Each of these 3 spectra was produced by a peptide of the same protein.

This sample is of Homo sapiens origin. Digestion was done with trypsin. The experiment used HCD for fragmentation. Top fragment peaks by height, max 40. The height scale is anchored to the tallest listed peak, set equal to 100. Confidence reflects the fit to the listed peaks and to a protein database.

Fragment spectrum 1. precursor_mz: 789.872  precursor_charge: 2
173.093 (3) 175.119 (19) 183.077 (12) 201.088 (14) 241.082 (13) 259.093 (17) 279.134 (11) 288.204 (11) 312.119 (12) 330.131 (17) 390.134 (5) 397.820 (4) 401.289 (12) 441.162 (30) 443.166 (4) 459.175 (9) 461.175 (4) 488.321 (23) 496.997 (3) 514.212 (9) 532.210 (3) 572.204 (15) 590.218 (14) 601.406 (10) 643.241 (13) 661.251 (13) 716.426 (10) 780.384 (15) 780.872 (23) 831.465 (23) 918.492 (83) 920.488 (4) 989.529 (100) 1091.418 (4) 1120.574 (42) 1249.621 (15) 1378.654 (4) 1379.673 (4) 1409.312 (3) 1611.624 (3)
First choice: Q(+0.98)AEEMASDDLSLIR (confidence 99%)
Ions assigned:
  989.53 y9+
  918.49 y8+
  1120.57 y10+
  441.16 b4-H2O+
  831.47 y7+
  780.87 precursor-H2O++
  488.32 y4+
  175.12 y1+
  259.09 internal EE
  330.13 b3+
  1249.62 y11+
  572.20 b5-H2O+
  590.22 b5+
  201.09 b2+
  661.25 b6+
  643.24 b6-H2O+
  241.08 internal EE-H2O
  401.29 y3+
  312.12 b3-H2O+
  183.08 b2-H2O+
  288.20 y2+
  716.43 y6+
  601.41 y5+
  459.18 b4+
  390.13 internal EEM
  1378.65 y12+
  1091.42 b10+
  461.18 internal AEEM
  173.09 a2+

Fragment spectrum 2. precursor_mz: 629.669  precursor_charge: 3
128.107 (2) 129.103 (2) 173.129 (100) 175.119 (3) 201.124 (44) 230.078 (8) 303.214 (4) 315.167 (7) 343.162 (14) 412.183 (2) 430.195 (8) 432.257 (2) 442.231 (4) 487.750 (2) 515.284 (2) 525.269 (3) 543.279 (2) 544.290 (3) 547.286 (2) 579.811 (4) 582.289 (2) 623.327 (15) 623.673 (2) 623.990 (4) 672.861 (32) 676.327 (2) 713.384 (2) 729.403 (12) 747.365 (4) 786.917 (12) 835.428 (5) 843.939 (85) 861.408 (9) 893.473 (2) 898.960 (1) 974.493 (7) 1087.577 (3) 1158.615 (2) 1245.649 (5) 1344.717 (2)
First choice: TVNDIVSALLNAEDEKR (confidence 99%)
Ions assigned:
  173.13 a2+
  843.94 y15++
  201.12 b2+
  672.86 y12++
  623.33 y11++
  343.16 internal NDI
  786.92 y14++
  729.40 y13++
  861.41 y7+
  430.20 b4+
  230.08 internal ND
  315.17 b3+
  974.49 y8+
  835.43 y15-NH3++
  1245.65 y11+
  442.23 internal VNDI
  747.37 y6+
  303.21 y2+
  579.81 y10++
  623.99 precursor-NH3+++
  1087.58 y9+
  525.27 b5-H2O+
  175.12 y1+
  544.29 y9++
  676.33 y5+
  543.28 b5+
  432.26 y3+
  487.75 y8++
  515.28 a5+
  547.29 y4+
  1158.62 y10+
  412.18 b4-H2O+
  1344.72 y12+
  893.47 y16++

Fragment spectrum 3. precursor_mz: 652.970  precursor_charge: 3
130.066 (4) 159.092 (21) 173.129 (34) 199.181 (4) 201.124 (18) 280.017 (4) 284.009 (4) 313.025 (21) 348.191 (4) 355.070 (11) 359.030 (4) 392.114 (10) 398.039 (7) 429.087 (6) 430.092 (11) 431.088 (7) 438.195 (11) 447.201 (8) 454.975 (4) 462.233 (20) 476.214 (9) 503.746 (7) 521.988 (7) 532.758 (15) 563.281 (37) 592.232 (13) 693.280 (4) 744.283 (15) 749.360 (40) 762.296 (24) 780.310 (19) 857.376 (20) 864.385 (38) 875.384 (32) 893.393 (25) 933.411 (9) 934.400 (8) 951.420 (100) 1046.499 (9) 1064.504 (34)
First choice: SIM(+15.99)EDSTILSDWTNSNK (confidence 99%)
Ions assigned:
  951.42 y8+
  749.36 y6+
  864.39 y7+
  563.28 y5+
  1064.50 y9+
  173.13 a2+
  875.38 b8-H2O+
  893.39 b8+
  762.30 b7-H2O+
  159.09 imm. W
  462.23 y4+
  780.31 b7+
  201.12 b2+
  532.76 y9++
  592.23 b5+
  392.11 internal M(+15.99)ED
  933.41 y8-H2O+
  476.21 y8++
  1046.50 y9-H2O+
  934.40 y8-NH3+
  348.19 y3+

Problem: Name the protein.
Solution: Baculoviral IAP repeat-containing protein 2 (BIRC2, Q13490).

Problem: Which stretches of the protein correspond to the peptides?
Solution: SIMEDSTILSDWTNSNK (20-36), TVNDIVSALLNAEDEKR (426-442), QAEEMASDDLSLIR (449-462).

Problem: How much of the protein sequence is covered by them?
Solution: Covered: 48 of 618 residues = 8%.